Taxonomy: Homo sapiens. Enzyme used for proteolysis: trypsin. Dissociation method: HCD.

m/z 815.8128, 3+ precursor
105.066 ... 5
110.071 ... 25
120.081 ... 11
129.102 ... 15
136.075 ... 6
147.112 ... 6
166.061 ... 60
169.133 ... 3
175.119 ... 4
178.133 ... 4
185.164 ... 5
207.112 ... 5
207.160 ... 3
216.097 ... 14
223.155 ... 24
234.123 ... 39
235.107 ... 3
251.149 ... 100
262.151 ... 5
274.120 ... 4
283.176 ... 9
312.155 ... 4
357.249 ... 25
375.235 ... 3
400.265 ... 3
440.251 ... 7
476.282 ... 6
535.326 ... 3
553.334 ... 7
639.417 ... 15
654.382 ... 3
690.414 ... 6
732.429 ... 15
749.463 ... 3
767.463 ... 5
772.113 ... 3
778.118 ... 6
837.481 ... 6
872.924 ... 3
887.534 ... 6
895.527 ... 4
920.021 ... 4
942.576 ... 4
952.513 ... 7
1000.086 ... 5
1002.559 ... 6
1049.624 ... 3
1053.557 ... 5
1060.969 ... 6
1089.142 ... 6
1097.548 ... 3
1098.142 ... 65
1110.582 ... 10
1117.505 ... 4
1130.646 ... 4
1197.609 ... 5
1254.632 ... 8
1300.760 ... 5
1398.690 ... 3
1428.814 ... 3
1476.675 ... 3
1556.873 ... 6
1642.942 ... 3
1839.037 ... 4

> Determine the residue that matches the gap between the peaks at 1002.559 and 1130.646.
Peak-to-peak difference 128.087; matches lysine (K), residue mass 128.095.

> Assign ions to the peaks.
147.112: y1 +K
357.249: y3 +PL
639.417: y6 +PGK
887.534: y8 +FT
1002.559: y9 +D
1130.646: y10 +K
1300.760: y12 +GL
1428.814: y13 +Q
1642.942: y15 +TI
942.576: y17++ +KL
1000.086: y18++ +D
1049.624: y19++ +V
1098.142: y20++ +P
732.429: y20+++
778.118: y21+++ +H
251.149: b2 +IH
129.102: y1-H2O
1089.142: y20-H2O++
223.155: a2
283.176: internal-PGK
312.155: internal-PVD
440.251: internal-PVDK
553.334: internal-PVDKL
654.382: internal-PVDKLT
110.071: immonium H
120.081: immonium F

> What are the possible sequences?
IHPVDKLTIQGLKDFTPGKPLK (prob. 99%)